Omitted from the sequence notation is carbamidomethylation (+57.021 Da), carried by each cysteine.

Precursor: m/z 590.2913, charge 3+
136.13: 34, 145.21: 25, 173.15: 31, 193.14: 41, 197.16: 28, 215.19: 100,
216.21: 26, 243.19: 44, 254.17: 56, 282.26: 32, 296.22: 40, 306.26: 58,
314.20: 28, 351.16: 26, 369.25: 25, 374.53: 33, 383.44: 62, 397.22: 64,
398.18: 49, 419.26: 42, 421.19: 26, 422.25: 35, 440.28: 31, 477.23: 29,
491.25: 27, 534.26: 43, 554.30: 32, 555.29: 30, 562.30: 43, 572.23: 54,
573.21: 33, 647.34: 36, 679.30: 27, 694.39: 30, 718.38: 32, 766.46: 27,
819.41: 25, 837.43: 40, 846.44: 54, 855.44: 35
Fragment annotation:
| m/z | ion |
|---|---|
| 136.13 | imm Y |
| 193.14 | a2+ |
| 306.26 | y2+ |
| 421.19 | y3+ |
| 534.26 | y4+ |
| 647.34 | y5+ |
| 679.30 | b6-H2O+ |
| 718.38 | y6+ |
| 846.44 | y8+ |
Proposed sequence: GYDMTELLGAALLDMR, probability 90%
PTMs: none; Formula: C76H125N19O25S2; Mass error: -0.8 ppm; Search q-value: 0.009; Stretches of unproven order: G1-L8, G9-A10, M15-R16

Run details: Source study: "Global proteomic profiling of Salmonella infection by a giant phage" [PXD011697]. Sample from Salmonella phage SPN3US. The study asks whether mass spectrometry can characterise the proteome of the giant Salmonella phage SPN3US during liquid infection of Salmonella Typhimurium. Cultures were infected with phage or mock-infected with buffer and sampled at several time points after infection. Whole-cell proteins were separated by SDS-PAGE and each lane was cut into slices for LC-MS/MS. Experimental condition: material: cells; medium: M9CA medium with glucose. Protease used: trypsin. The instrument in this experiment was Orbitrap Fusion Lumos. Fragment m/z values are accurate only to about 0.5.